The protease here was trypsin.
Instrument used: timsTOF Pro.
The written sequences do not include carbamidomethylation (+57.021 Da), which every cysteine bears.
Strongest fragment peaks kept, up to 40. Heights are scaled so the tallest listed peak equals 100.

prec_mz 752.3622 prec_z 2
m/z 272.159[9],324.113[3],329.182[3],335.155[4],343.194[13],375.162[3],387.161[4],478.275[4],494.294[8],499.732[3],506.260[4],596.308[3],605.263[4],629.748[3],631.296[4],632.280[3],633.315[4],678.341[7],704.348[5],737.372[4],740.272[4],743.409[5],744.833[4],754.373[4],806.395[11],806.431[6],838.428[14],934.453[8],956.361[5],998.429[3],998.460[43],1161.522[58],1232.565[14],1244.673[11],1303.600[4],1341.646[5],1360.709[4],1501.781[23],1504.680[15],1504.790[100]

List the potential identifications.
SLAAYCSQEFSIK, probability 99%

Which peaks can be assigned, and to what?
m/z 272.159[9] b3,324.113[3] none,329.182[3] none,335.155[4] none,343.194[13] b4,375.162[3] none,387.161[4] none,478.275[4] none,494.294[8] y4,499.732[3] y8^2,506.260[4] b5,596.308[3] none,605.263[4] none,629.748[3] none,631.296[4] none,632.280[3] none,633.315[4] none,678.341[7] none,704.348[5] none,737.372[4] none,740.272[4] none,743.409[5] none,744.833[4] none,754.373[4] none,806.395[11] none,806.431[6] none,838.428[14] y7,934.453[8] none,956.361[5] none,998.429[3] none,998.460[43] y8,1161.522[58] y9,1232.565[14] y10,1244.673[11] none,1303.600[4] y11,1341.646[5] none,1360.709[4] none,1501.781[23] none,1504.680[15] none,1504.790[100] none